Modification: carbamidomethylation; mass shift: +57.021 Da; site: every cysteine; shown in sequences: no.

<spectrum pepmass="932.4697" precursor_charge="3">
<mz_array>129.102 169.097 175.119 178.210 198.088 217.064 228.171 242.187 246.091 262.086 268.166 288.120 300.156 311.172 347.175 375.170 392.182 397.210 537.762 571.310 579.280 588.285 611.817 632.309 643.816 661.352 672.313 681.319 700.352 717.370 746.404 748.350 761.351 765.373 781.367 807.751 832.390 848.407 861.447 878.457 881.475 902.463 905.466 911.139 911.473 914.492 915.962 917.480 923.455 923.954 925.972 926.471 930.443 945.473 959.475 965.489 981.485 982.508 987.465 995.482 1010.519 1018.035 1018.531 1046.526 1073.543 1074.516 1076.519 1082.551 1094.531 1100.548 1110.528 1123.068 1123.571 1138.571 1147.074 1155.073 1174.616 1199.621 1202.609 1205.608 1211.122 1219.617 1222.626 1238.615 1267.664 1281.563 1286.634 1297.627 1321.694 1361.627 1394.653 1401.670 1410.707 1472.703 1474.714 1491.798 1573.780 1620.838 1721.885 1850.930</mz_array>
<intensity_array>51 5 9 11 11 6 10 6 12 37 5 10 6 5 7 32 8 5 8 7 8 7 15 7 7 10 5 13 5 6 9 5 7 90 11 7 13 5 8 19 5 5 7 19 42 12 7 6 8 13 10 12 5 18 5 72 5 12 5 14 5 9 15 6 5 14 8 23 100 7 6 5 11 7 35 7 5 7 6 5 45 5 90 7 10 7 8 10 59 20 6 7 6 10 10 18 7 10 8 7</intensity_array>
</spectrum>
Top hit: M(ox)NIKEEAIETEGIVKESLPNTMFR - 99%
Modified residues: oxidation on M1
Theoretical neutral mass: 2794.3881 Da
Residues whose order the peaks leave open: M1-N2, P19-F23
Fragment ions: 175.119 y1, 198.088 b2-CH4SO, 228.171 int VK, 242.187 int IK, 262.086 b2, 288.120 int TEG, 300.156 int EGI, 311.172 b3-CH4SO, 347.175 a3, 375.170 b3, 537.762 b9++, 579.280 b10-H2O++, 588.285 b10++, 611.817 y10++, 632.309 b5, 661.352 y11++, 672.313 b12-H2O++, 681.319 b12++, 746.404 y13++, 748.350 y6-NH3, 761.351 b6, 765.373 y6, 807.751 y21+++, 832.390 b7, 861.447 y15++, 878.457 y7, 881.475 b8-CH4SO, 911.139 prec-CH4SO+++, 911.473 prec-CH4SO+++ isotope, 915.962 b16++, 917.480 a8, 925.972 y16++, 926.471 prec-H2O+++, 945.473 b8, 959.475 b17++, 965.489 y8, 982.508 y17++, 1010.519 b9-CH4SO, 1018.035 y18++, 1018.531 y18++ isotope, 1046.526 a9, 1073.543 y19-H2O++, 1074.516 b9, 1076.519 y9-H2O, 1082.551 y19++, 1094.531 y9, 1138.571 y20-NH3++, 1147.074 y20++, 1202.609 y21-NH3++, 1205.608 y10-NH3, 1211.122 y21++, 1222.626 y10, 1267.664 y22++, 1297.627 b12-CH4SO, 1321.694 y11, 1361.627 b12, 1410.707 b13-CH4SO, 1474.714 b13, 1491.798 y13, 1573.780 b14, 1620.838 y14, 1721.885 y15, 1850.930 y16

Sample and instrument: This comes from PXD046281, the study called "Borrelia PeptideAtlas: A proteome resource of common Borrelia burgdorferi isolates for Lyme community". Biological source: Borreliella burgdorferi. Recorded for this sample: run type: fraction series; strain: B31-5A4; extract: total proteome, high pH reversed-phase fractionation; fraction: fraction 2.